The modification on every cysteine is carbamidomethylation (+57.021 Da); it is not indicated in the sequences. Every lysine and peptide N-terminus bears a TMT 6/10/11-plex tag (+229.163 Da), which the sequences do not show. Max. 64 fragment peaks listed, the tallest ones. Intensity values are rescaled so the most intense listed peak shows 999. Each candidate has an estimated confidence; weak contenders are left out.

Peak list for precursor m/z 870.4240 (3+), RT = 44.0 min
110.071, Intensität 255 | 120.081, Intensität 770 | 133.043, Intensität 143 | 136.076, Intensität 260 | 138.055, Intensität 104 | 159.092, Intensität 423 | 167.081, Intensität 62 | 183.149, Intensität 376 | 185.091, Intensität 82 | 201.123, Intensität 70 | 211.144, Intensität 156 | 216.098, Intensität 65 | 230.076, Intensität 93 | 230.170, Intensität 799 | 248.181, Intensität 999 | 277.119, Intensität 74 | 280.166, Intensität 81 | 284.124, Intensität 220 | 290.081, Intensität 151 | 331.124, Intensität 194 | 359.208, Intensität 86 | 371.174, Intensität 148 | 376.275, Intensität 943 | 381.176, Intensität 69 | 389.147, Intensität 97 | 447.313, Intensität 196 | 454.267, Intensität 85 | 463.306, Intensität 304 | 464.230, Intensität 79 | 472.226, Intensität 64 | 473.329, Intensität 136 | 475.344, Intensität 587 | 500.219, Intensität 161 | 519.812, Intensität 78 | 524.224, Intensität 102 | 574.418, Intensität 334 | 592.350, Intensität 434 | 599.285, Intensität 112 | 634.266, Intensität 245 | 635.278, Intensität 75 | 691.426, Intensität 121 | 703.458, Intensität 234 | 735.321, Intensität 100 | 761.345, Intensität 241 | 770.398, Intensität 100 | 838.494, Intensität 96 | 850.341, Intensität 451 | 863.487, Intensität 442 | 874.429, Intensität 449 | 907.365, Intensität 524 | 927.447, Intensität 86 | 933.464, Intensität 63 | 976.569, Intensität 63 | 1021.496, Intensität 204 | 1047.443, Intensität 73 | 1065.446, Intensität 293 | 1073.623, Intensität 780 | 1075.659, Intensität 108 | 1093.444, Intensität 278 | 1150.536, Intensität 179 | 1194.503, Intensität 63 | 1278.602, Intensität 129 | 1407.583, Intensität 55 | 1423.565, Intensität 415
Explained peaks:
376.275  y1 +K
475.344  y2 +V
574.418  y3 +V
703.458  y4 +E
863.487  y5 +C
976.569  y6 +I
1073.623  y7 +P
359.208  b1 +E
634.266  b3 +CD
735.321  b4 +T
850.341  b5 +D
907.365  b6 +G
1093.444  b7 +W
1194.503  b8 +T
1423.565  b10 +ND
1065.446  a7
331.124  internal-TND
371.174  internal-PIC
389.147  internal-CEV
500.219  internal-PICE
599.285  internal-PICEV
133.043  C(cam) immonium
159.092  W immonium
230.170  intact tag
Match: ECDTDGWTNDIPICEVVK
P(correct): 99%
PTMs: only the fixed ones
Molecular formula: C106[13C]8H179N25[15N]2O38S2
Monoisotopic mass: 2608.2555 Da
Precursor mass error: -2.0 ppm
Backbone bonds with an ion: 15 of 17
Stretches of unproven order: C2-D3, N9-D10

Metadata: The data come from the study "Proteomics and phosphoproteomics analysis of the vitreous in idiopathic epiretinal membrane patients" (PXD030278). The sample was obtained from Homo sapiens. The study characterizes the vitreous proteome and phosphoproteome of patients with idiopathic epiretinal membrane, compared with patients with idiopathic macular hole as controls, to find fibrosis-related biomarkers and therapeutic targets. Samples were TMT-labelled and pooled, with parallel reaction monitoring used for verification. The sample: material: vitreous humor. Proteolytic enzyme: trypsin. The instrument was Orbitrap Exploris 480, and the fragmentation method was HCD.